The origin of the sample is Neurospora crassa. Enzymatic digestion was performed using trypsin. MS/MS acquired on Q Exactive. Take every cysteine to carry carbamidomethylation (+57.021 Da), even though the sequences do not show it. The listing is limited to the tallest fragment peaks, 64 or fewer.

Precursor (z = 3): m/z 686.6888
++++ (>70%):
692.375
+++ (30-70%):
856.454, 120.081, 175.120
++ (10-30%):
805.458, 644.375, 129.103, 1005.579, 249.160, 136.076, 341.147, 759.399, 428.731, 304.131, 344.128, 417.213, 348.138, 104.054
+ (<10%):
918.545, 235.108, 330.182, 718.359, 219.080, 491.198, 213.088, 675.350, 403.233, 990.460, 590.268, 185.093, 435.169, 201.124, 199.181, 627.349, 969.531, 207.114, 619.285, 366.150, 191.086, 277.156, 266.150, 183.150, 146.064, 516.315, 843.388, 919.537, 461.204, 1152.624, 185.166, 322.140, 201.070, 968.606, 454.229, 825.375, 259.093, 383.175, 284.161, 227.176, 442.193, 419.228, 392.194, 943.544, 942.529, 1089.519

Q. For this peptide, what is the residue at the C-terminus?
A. Arginine [R].

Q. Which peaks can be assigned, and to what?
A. 104.054 = Imm-M; 120.081 = Imm-F; 175.120 = y1; 259.093 = b2; 341.147 = internal PDQ; 344.128 = internal PMD; 403.233 = y3; 428.731 = y7++; 454.229 = internal IPDQ; 491.198 = internal PMDF; 516.315 = y4; 590.268 = internal PMDFV; 627.349 = y5-NH3; 644.375 = y5; 759.399 = y6; 825.375 = b7-H2O; 843.388 = b7; 856.454 = y7; 969.531 = y8; 990.460 = b8; 1089.519 = b9

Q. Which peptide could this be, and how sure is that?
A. EEIKPMDFVIPDQIIDR
Conf.: confident, 99%
Alternative assignments: none

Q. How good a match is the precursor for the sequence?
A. Taking 686.6907 as the calculated m/z, the error equals -2.8 ppm.